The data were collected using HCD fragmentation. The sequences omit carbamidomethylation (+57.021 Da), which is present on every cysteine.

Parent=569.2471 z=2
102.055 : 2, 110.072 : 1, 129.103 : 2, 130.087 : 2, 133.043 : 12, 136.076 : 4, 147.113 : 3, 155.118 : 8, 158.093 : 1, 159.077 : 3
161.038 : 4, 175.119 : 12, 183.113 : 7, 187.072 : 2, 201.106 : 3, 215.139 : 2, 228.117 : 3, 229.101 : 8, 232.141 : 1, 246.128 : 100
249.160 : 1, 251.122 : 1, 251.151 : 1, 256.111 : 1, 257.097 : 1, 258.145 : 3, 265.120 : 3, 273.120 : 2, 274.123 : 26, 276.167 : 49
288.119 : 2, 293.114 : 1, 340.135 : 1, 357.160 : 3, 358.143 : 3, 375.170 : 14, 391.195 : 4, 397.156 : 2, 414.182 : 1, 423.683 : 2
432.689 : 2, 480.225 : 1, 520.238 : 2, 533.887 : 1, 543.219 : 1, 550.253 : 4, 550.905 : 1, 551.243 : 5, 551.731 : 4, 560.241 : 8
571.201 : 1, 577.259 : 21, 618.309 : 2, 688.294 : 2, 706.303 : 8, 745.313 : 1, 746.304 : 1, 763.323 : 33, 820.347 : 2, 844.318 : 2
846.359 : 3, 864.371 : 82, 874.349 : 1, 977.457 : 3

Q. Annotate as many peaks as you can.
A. 102.055 E immonium, 133.043 a1, 158.093 y1-NH3, 159.077 int(TG), 175.119 y1, 187.072 int(GE), 215.139 int(LT), 246.128 a2, 256.111 b2-H2O, 274.123 b2, 276.167 y2, 288.119 int(TGE), 357.160 b3-H2O, 375.170 b3, 391.195 y3, 414.182 b4-H2O, 423.683 y8-H2O^2+, 432.689 y8^2+, 480.225 y9-H2O^2+, 520.238 y4, 543.219 b5-H2O, 560.241 prec-H2O^2+, 577.259 y5, 688.294 y6-H2O, 706.303 y6, 745.313 y7-H2O, 746.304 y7-NH3, 763.323 y7, 844.318 b8-H2O, 846.359 y8-H2O, 864.371 y8, 977.457 y9

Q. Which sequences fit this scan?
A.
#1 CLTGEGEDTR (prob. 99%)

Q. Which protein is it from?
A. Calcium and integrin-binding protein 1 (CIB1, Q99828), residues 134 to 143.

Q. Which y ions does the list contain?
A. y1, y2, y3, y4, y5, y6, y7, y8 and y9.

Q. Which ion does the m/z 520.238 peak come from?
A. m/z: 520.238 | Ion: y4 | Description: the last 4 residues (EDTR), charge 1+